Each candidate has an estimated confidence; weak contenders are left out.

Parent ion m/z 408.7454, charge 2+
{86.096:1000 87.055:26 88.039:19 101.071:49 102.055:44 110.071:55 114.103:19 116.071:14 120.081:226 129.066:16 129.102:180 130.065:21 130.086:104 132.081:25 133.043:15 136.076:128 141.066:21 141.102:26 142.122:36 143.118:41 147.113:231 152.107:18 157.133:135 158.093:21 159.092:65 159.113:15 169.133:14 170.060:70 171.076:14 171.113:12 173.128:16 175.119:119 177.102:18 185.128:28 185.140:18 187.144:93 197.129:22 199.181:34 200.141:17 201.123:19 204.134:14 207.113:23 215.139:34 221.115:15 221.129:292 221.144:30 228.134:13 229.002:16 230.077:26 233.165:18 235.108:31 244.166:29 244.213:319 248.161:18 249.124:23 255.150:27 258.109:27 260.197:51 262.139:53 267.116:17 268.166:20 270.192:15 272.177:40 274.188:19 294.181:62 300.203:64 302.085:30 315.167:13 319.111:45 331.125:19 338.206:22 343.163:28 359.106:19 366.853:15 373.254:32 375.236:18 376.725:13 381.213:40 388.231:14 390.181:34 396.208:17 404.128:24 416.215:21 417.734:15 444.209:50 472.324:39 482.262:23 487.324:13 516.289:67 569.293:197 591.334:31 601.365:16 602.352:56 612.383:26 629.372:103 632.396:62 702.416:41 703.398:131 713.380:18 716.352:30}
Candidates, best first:
  LTDNLIK (0.98)
PTMs: none
Formula: C36H65N9O12
Precursor mass error: +1.2 ppm
Intensity explained: 37%
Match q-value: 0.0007
Species: Entamoeba histolytica
Fragment matches: 147.113: y1, 260.197: y2, 487.324: y4, 244.166: y4++, 602.352: y5, 703.398: y6, 215.139: b2, 444.209: b4, 129.102: y1-H2O, 130.086: y1-NH3, 197.129: b2-H2O, 187.144: a2, 416.215: a4, 331.125: TDN internal, 343.163: DNL internal, 86.096: imm(L/I), 87.055: imm(N), 88.039: imm(D)

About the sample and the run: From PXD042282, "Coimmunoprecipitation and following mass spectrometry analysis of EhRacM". organism=Entamoeba histolytica HM-1:IMSS. Conditions of this sample: strain: HM-1:IMSS; material: trophozoites; genotype: empty vector (pEhEx-HA mock); treatment: DSP crosslinking; medium: BIS medium; extract: anti-HA co-immunoprecipitation eluate. Digest: trypsin. Instrument of acquisition: Orbitrap Fusion Lumos.